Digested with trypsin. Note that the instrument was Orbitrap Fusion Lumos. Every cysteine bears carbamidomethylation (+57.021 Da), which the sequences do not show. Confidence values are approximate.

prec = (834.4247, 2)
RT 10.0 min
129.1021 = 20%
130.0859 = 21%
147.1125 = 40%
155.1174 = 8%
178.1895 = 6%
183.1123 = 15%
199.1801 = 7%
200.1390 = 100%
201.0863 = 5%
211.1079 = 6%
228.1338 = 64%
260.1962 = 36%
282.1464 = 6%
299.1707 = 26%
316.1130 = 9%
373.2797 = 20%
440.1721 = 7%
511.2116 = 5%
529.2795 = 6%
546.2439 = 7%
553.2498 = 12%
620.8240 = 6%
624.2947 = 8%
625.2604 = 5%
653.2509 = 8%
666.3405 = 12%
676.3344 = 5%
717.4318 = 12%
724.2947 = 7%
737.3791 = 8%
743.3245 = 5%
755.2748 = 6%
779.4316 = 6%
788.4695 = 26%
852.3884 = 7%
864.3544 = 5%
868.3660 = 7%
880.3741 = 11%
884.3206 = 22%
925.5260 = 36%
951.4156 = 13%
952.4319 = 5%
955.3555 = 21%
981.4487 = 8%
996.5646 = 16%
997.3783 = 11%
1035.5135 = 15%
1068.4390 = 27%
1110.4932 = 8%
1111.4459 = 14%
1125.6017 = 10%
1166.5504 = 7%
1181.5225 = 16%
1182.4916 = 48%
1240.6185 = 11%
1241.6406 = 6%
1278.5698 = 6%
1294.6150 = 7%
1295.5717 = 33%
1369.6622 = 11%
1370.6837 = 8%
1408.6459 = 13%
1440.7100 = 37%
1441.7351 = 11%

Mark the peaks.
147.11 -> y1 +K, 260.20 -> y2 +I, 373.28 -> y3 +L, 717.43 -> y6 +CAI, 788.47 -> y7 +A, 925.53 -> y8 +H, 996.56 -> y9 +A, 1125.60 -> y10 +E, 620.82 -> y11^2 +D, 1440.71 -> y13 +AE, 228.13 -> b2 +NL, 299.17 -> b3 +A, 743.32 -> b7, 880.37 -> b8 +H, 951.42 -> b9 +A, 1111.45 -> b10 +C, 1182.49 -> b11 +A, 1295.57 -> b12 +I, 1408.65 -> b13 +L, 129.10 -> y1-H2O, 130.09 -> y1-NH3, 676.33 -> y12-H2O^2, 211.11 -> b2-NH3, 282.15 -> b3-NH3, 200.14 -> a2, 852.39 -> a8, 201.09 -> int AE, 316.11 -> int AED, 440.17 -> int AHAC

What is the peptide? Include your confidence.
#1 NLAEDEAHACAILIK (99%)

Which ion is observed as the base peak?
Peak m/z 200.1390 -> a2: the first 2 residues (NL), charge 1+, minus CO.

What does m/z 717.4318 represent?
m/z 717.4318 is assigned as y6, that is, the last 6 residues (CAILIK), charge 1+.